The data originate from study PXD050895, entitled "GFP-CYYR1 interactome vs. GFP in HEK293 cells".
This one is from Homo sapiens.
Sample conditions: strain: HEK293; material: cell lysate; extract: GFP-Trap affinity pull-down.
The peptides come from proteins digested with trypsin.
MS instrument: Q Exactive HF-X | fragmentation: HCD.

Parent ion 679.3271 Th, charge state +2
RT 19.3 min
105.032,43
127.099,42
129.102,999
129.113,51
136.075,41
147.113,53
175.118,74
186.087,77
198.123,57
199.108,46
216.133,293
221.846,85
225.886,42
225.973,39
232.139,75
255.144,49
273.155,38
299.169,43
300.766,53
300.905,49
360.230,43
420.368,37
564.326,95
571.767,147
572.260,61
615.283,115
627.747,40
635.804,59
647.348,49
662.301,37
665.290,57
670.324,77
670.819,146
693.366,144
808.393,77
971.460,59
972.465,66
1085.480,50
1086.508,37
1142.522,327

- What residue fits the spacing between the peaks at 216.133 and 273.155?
  The gap amounts to 57.022; the matching residue is glycine (G) at residue mass 57.021.

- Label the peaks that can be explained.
  y1-H2O 129.102; y10 1142.522; b2 216.133; y10²⁺ 571.767; prec-NH3²⁺ 670.819; y6 693.366; y5 564.326; y7 808.393; prec-H2O²⁺ 670.324; y8 M+1 972.465; y11²⁺ 635.804; y8 971.460; b6 665.290; b2-H2O 198.123; y1 147.113; immonium R 129.113; y9 1085.480; b3-H2O 255.144; b2-NH3 199.108; y3 360.230; immonium Y 136.075; b3 273.155

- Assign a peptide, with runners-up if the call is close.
  SKGNYDEGFGRK
Estimated confidence: 0.99

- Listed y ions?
  y1, y3, y5, y6, y7, y8, y9, y10 and y11.

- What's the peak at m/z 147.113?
  m/z 147.113, ion y1, the last residue (K), charge 1+.

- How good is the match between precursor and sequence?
  The theoretical m/z is 679.3284, which gives an error of -1.9 ppm.